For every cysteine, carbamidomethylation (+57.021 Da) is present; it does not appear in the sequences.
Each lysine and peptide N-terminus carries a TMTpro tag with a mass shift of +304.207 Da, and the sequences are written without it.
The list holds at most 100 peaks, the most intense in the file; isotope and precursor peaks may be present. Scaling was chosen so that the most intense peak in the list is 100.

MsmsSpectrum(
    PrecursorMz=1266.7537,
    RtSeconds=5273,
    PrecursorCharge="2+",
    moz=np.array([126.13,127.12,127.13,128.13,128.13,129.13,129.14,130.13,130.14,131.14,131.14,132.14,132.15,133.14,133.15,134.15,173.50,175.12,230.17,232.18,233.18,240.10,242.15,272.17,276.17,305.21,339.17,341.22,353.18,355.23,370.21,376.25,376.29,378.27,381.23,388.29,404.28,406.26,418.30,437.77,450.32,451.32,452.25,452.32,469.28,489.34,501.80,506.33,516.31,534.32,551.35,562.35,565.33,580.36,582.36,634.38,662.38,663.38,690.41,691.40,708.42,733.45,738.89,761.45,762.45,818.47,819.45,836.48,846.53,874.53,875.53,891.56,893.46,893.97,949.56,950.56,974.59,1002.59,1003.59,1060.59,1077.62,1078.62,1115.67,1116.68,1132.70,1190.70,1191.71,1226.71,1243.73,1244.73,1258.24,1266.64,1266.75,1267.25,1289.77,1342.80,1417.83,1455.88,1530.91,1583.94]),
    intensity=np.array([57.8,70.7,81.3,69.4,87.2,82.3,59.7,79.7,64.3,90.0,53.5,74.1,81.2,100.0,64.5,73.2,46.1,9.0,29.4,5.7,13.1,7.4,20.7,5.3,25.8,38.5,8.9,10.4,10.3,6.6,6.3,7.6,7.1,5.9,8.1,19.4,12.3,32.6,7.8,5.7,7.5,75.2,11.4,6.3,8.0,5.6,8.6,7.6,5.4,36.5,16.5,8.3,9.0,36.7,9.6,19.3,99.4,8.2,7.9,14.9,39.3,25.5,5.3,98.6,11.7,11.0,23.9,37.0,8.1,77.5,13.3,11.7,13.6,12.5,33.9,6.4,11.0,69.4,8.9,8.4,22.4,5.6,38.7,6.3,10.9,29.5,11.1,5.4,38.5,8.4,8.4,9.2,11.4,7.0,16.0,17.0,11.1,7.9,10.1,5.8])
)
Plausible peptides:
  TQQVLQLQVLQLQQEK [high, 99%]
Mods: only the fixed ones
Chemical formula: C100[13C]14H196N26[15N]4O33
Monoisotopic mass: 2531.4932 Da
Error: -0.1 ppm
Intensity explained: 87%
Bond coverage: 15 of 15
Species: Rattus norvegicus
Annotation: 126.13 = reporter ion | 127.12 = reporter ion | 127.13 = reporter ion | 128.13 = reporter ion | 128.13 = reporter ion | 129.13 = reporter ion | 129.14 = reporter ion | 130.13 = reporter ion | 130.14 = reporter ion | 131.14 = reporter ion | 131.14 = reporter ion | 132.14 = reporter ion | 132.15 = reporter ion | 133.14 = reporter ion | 133.15 = reporter ion | 134.15 = reporter ion | 242.15 = internal LQ | 305.21 = tag ion | 341.22 = internal QVL | 355.23 = internal LQL | 370.21 = internal QLQ | 378.27 = a1 | 406.26 = b1 | 451.32 = y1 | 452.32 = y1 iso1 | 469.28 = internal QQVL | 506.33 = a2 | 516.31 = b2-H2O | 534.32 = b2 | 562.35 = y2-H2O | 580.36 = y2 | 634.38 = a3 | 662.38 = b3 | 663.38 = b3 iso1 | 690.41 = y3-H2O | 691.40 = y3-NH3 | 708.42 = y3 | 733.45 = a4 | 761.45 = b4 | 762.45 = b4 iso1 | 818.47 = y4-H2O | 819.45 = y4-NH3 | 836.48 = y4 | 846.53 = a5 | 874.53 = b5 | 875.53 = b5 iso1 | 949.56 = y5 | 950.56 = y5 iso1 | 974.59 = a6 | 1002.59 = b6 | 1003.59 = b6 iso1 | 1060.59 = y6-NH3 | 1077.62 = y6 | 1078.62 = y6 iso1 | 1115.67 = b7 | 1116.68 = b7 iso1 | 1190.70 = y7 | 1191.71 = y7 iso1 | 1226.71 = b8-NH3 | 1243.73 = b8 | 1244.73 = b8 iso1 | 1258.24 = precursor-NH3^2+ | 1266.75 = precursor^2+ | 1267.25 = precursor^2+ iso1 | 1289.77 = y8 | 1342.80 = b9 | 1417.83 = y9 | 1455.88 = b10 | 1530.91 = y10 | 1583.94 = b11

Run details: The sample is from Rattus norvegicus. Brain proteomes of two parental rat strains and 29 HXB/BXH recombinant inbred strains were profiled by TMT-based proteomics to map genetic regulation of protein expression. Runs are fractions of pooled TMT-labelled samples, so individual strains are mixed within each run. The sample: material: whole brain. The digest was prepared with trypsin. Spectra from Orbitrap Fusion, fragmentation method HCD.